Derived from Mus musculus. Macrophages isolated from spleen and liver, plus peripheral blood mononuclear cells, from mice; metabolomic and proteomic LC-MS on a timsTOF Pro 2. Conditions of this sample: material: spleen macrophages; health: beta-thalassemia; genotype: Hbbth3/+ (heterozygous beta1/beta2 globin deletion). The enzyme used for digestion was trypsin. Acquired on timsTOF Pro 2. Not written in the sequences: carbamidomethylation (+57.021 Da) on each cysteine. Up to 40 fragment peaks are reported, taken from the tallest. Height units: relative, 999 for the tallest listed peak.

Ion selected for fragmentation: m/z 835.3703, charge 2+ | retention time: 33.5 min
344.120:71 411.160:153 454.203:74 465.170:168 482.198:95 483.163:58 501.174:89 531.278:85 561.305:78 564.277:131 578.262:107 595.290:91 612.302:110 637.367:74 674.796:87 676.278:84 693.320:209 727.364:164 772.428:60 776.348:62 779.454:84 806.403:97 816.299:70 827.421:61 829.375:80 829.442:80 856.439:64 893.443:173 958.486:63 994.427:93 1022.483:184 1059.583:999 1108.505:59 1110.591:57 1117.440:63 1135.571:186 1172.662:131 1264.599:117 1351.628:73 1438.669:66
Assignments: 564.277 y4, 693.320 y5 +E, 806.403 y6 +L, 893.443 y7 +S, 1022.483 y8 +E, 1135.571 y9 +L, 1264.599 y10 +E, 1351.628 y11 +S, 1438.669 y12 +S, 829.442 y7-CH4SO
Proposed peptide: ACSSELESLEM[Oxidation]ELR, probability 99%
Molecular formula: C66H112N18O28S2; Monoisotopic mass: 1668.7335 Da; Error: -4.5 ppm; Source protein: Gasdermin-D (Gsdmd, Q9D8T2); Protein positions: 298-311; Species: Mus musculus; Observed mass: 1668.726 Da